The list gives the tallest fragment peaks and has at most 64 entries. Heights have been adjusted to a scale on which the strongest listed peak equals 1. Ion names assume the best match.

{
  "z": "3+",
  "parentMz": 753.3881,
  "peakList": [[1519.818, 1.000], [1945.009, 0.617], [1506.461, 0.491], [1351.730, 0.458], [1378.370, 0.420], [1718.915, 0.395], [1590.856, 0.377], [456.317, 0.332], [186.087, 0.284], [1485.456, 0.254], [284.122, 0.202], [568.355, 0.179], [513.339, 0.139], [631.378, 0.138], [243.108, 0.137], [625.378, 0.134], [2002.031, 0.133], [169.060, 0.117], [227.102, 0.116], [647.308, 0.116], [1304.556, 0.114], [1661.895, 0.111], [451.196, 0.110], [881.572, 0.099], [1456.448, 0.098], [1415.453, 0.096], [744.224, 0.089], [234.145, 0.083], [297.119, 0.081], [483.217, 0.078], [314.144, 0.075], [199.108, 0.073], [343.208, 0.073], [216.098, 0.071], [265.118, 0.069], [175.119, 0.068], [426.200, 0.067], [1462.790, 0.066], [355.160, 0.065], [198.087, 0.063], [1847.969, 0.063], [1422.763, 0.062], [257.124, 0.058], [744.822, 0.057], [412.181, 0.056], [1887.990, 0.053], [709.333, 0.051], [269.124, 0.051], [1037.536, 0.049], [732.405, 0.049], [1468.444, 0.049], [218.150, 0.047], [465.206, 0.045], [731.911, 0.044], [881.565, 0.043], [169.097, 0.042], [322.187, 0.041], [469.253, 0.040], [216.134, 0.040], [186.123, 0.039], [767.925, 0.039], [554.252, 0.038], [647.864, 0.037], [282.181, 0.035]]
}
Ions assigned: 175.119 y1 | 343.208 y3 | 568.355 y5 | 881.565 y7 | 1351.730 y11 | 1422.763 y12 | 1519.818 y13 | 1590.856 y14 | 1661.895 y15 | 1718.915 y16 | 1847.969 y17 | 1945.009 y18 | 2002.031 y19 | 186.087 b2 | 257.124 b3 | 314.144 b4 | 169.060 b2-NH3 | 297.119 b4-NH3 | 169.097 int AP | 199.108 int PE-CO | 227.102 int PE | 284.122 int GPE | 355.160 int AGPE | 426.200 int PEGAA
Best match: GQAGPEGAAPAPEEDKK(+57.02)PKPAR
Confidence: very low
Other possibilities: GQAGPEGAAPAPEEDK(+57.02)KPKPAR - very low; GQAGPEGAAPAPEEDKKPK(+57.02)PAR - very low
Precursor neutral mass: 2257.142 Da

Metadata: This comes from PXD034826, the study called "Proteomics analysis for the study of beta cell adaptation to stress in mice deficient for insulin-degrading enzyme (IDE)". The sample was taken from Mus musculus. Conditions of this sample: strain: NOD; material: pancreatic islets. Enzymatic digestion was performed using trypsin. Note that the instrument was timsTOF. Fragment peaks have been charge-reduced to 1+ wherever their charge could be determined.